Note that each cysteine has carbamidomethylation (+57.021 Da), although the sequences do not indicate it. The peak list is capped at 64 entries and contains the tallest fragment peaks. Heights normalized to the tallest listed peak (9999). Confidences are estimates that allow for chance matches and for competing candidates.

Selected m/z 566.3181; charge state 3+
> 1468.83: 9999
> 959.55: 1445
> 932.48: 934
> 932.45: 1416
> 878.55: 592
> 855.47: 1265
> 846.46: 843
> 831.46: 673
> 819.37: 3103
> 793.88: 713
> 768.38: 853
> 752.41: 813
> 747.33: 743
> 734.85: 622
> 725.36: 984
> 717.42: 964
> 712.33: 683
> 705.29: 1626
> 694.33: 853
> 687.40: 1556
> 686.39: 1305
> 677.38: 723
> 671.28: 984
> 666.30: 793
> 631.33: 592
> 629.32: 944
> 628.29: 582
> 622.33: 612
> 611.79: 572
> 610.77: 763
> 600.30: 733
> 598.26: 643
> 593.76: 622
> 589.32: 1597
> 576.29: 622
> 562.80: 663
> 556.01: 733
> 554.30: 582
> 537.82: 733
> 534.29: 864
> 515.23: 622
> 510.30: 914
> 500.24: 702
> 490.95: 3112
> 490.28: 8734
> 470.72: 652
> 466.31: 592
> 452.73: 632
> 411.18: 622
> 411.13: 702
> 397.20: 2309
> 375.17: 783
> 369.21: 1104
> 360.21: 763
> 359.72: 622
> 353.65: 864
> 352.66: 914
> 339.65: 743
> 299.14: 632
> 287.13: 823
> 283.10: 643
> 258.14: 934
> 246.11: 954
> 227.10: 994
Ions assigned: y13(3+) = 490.28, int(PEAVL) = 510.30, y5 = 589.32, y12-H2O(2+) = 677.38, y12(2+) = 686.39, y6 = 717.42, y7 = 846.46, y8 = 959.55, y13 = 1468.83
Call: DIPEAVLIEKLEEAK
Confidence in the match: 0.90
Precursor mass error: +1.8 ppm
Taxon: Flavobacterium johnsoniae
Measured neutral mass: 1695.932 Da
Order not shown by the fragments: D1-I2, E4-L7, L11-K15

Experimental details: Species of origin: Flavobacterium johnsoniae. Experimental condition: medium: CYE medium. The proteins had been digested by trypsin. MS used: timsTOF Pro.